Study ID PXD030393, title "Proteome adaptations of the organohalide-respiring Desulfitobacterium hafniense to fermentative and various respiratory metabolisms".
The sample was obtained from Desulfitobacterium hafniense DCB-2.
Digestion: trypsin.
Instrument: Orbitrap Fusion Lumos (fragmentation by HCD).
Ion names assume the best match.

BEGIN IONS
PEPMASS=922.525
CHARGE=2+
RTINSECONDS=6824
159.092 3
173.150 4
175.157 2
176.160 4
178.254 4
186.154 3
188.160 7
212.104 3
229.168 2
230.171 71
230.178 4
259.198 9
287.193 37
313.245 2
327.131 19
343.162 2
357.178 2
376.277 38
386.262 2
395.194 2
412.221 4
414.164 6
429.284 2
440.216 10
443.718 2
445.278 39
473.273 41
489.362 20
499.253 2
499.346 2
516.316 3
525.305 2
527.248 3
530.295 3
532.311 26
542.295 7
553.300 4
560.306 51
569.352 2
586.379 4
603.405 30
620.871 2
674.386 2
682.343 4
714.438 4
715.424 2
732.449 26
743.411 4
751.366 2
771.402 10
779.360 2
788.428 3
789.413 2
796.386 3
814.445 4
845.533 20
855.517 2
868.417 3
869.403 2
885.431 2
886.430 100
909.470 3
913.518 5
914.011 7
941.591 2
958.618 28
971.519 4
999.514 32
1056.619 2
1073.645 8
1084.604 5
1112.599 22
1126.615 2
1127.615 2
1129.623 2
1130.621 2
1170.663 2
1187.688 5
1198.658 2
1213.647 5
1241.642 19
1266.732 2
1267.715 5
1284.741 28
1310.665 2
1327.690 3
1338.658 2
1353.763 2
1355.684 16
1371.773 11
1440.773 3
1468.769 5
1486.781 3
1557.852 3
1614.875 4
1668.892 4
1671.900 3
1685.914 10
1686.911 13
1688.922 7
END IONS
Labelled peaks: 376.28 = y1 +K(tmt); 489.36 = y2 +L; 603.41 = y3 +N; 732.45 = y4 +E; 845.53 = y5 +L; 958.62 = y6 +L; 1073.65 = y7 +D; 1187.69 = y8 +N; 1284.74 = y9 +P; 1371.77 = y10 +S; 1557.85 = y11 +W; 287.19 = b1 +(tmt)-G; 473.27 = b2 +W; 560.31 = b3 +S; 771.40 = b5 +PN; 886.43 = b6 +D; 999.51 = b7 +L; 1112.60 = b8 +L; 1241.64 = b9 +E; 1355.68 = b10 +N; 1468.77 = b11 +L; 586.38 = y3-NH3; 714.44 = y4-H2O; 715.42 = y4-NH3; 941.59 = y6-NH3; 1056.62 = y7-NH3; 1170.66 = y8-NH3; 1266.73 = y9-H2O; 1267.72 = y9-NH3; 1353.76 = y10-H2O; 542.30 = b3-H2O; 868.42 = b6-H2O; 869.40 = b6-NH3; 1338.66 = b10-NH3; 259.20 = a1; 445.28 = a2; 532.31 = a3; 743.41 = a5; 971.52 = a7; 1084.60 = a8; 1213.65 = a9; 1327.69 = a10; 1440.77 = a11; 913.52 = p-H2O 2+; 914.01 = p-NH3 2+; 212.10 = internal PN; 327.13 = internal PND; 343.16 = internal NDL; 357.18 = internal LEN; 414.16 = internal SPND; 440.22 = internal PNDL; 553.30 = internal PNDLL; 682.34 = internal PNDLLE; 159.09 = imm W; 230.17 = whole tag
Top hit: (tmt)-GWSPNDLLENLK(tmt) [high]
Formula: C78[13C]8H136N18[15N]2O24
Bonds covered: 11 of 11
Protein: Electron-transferring-flavoprotein dehydrogenase (Dhaf_2774, B8FX79)
Position in protein: 248-259
Taxon: Desulfitobacterium hafniense
Precursor neutral mass: 1843.035 Da
Order not fixed by the main ion series: none